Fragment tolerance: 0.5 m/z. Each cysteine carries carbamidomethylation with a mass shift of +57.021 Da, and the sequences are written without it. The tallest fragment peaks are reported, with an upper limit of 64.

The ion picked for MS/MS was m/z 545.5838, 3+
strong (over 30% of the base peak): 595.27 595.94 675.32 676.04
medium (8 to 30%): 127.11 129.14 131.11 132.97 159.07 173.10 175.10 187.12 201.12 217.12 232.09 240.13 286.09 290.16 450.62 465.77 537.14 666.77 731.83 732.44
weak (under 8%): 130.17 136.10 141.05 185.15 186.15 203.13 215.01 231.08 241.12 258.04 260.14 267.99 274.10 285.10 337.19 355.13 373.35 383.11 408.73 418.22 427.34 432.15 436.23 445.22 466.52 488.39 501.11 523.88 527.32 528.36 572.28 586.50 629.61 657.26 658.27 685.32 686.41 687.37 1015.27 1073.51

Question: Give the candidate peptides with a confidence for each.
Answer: GDLCVCNAAVREDR [confident]

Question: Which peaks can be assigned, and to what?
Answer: {"173.10": "b2", "175.10": "y1", "286.09": "b3", "290.16": "y2", "373.35": "y6(2+)", "408.73": "y7(2+)", "450.62": "y11(3+)", "465.77": "y8(2+)", "527.32": "b5-18", "537.14": "y9-18(2+) or y9-17(2+)", "595.27": "y10(2+)", "666.77": "y11-17(2+) or y11-18(2+)", "675.32": "y11(2+)", "731.83": "y12(2+)"}

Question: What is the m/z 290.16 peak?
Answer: The identity of the m/z 290.16 peak is y2: the last 2 residues (DR), charge 1+.

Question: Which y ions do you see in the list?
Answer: y1, y2, y6, y7, y8, y10, y11 and y12.

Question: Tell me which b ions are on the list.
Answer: b2 and b3.